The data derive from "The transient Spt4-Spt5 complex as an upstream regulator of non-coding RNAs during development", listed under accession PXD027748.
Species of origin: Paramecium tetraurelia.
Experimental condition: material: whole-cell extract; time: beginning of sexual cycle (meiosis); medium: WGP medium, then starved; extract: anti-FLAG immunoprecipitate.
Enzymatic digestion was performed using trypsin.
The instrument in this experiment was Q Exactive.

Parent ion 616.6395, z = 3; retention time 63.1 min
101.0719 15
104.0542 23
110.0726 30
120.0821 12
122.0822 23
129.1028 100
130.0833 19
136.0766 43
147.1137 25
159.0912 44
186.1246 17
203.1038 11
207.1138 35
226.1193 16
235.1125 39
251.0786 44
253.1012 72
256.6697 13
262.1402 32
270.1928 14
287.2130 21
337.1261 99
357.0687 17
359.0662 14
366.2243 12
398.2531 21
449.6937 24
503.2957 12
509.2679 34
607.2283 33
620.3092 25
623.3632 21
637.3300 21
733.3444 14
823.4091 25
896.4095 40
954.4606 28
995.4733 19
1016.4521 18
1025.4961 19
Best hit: LRQPQSEDAWQSFQK
Conf.: secure
Mods: none
Elemental formula: C81H122N24O26
Theoretical neutral mass: 1846.8962 Da
Bonds covered: 8 of 14
Measured neutral mass: 1846.897 Da
Residues whose order the peaks leave open: L1-R2, P4-Q5, S6-D8, S12-Q14
Labelled peaks:
Q immonium	101.0719
F immonium	120.0821
y1-H2O	129.1028
y1	147.1137
W immonium	159.0912
b2	270.1928
b3	398.2531
y4	509.2679
y5-NH3	620.3092
b5	623.3632
y5	637.3300
y6	823.4091
b8	954.4606
b9	1025.4961